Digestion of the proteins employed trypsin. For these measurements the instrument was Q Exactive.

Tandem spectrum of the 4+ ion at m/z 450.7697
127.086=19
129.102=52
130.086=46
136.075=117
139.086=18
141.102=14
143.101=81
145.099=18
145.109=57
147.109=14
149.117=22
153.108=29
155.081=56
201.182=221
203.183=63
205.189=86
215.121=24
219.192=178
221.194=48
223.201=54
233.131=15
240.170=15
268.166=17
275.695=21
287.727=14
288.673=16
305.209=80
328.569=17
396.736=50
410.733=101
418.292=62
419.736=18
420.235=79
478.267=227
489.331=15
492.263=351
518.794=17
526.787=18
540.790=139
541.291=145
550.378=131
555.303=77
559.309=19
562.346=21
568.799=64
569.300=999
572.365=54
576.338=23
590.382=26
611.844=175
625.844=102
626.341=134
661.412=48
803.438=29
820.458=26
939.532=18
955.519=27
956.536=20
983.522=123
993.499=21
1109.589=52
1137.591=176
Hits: no confident match